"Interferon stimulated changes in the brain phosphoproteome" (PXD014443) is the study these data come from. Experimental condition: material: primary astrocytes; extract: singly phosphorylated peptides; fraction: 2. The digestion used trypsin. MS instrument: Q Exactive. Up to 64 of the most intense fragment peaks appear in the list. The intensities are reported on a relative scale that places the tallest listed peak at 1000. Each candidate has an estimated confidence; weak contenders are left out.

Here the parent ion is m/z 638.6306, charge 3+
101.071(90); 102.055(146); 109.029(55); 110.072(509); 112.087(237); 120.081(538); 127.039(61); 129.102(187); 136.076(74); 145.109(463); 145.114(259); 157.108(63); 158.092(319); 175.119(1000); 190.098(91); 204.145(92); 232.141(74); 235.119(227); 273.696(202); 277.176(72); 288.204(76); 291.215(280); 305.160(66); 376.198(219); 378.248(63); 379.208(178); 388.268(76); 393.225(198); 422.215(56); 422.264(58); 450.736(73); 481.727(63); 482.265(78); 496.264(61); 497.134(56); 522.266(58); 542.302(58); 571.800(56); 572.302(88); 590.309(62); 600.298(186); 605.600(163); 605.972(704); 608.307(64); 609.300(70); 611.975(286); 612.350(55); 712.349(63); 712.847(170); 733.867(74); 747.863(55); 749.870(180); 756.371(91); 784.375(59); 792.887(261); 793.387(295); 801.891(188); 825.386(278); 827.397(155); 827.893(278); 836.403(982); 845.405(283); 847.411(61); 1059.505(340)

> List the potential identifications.
(itraq4)-SSGPQRPHS(ph)FSEAFR, 98%

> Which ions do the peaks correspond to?
101.071: immonium Q, 102.055: immonium E, 110.072: immonium H, 112.087: immonium R-NH3, 120.081: immonium F, 145.109: whole tag, 157.108: y1-H2O+, 158.092: y1-NH3+, 175.119: y1+, 204.145: a1+, 232.141: b1+, 235.119: internal PH, 305.160: y2-NH3+, 376.198: b3+, 379.208: b6++, 393.225: y3+, 481.727: y8-H3PO4++, 496.264: b8++, 522.266: y4+, 605.972: prec-H3PO4+++, 608.307: y10-H3PO4++, 609.300: y5+, 712.349: b12-H3PO4++, 747.863: b13-H3PO4++, 756.371: y6+, 792.887: y14-H3PO4++, 793.387: y14-H3PO4++ isotope, 825.386: y7-H3PO4+, 1059.505: y9-H3PO4+

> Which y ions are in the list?
y1, y3, y4, y5 and y6.

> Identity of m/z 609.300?
The peak at m/z 609.300 comes from y5+, that is, the last 5 residues (SEAFR), charge 1+.

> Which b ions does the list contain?
b1, b3, b6 and b8.